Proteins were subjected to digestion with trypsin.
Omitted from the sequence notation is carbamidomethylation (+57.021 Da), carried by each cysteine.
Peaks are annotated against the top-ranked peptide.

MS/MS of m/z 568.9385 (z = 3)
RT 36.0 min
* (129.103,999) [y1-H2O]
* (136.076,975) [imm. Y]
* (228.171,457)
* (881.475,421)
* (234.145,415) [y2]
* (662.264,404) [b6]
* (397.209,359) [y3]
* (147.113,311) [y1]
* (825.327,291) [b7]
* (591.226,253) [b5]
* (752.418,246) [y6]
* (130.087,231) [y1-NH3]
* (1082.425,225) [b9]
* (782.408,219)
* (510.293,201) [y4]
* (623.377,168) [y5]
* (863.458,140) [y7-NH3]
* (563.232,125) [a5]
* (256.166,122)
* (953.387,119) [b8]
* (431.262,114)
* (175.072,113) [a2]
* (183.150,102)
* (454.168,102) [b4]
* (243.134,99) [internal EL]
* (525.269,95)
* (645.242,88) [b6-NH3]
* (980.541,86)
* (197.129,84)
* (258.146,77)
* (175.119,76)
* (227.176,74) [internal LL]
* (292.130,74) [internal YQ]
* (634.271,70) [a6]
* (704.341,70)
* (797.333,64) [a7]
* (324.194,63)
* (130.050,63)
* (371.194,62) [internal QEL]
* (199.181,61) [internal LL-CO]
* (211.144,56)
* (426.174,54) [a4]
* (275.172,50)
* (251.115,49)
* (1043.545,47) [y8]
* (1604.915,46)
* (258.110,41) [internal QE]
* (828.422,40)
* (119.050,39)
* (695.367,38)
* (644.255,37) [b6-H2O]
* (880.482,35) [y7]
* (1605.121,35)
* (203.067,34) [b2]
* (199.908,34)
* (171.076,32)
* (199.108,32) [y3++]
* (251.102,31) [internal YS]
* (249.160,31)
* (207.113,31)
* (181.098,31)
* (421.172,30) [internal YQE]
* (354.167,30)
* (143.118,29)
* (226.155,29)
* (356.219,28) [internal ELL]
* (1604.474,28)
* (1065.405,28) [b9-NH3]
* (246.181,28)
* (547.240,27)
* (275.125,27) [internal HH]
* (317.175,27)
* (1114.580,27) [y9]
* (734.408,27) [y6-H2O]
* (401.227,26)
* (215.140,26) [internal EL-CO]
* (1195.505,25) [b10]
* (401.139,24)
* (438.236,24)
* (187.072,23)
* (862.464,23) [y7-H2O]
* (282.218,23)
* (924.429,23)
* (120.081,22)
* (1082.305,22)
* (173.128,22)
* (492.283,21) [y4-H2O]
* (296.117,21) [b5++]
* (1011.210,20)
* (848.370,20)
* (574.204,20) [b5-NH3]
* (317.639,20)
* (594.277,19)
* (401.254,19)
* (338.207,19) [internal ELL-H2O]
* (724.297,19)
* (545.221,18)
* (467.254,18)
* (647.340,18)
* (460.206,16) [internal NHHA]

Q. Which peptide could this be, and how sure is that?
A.
  DSNHHAYQELLYSK [0.99]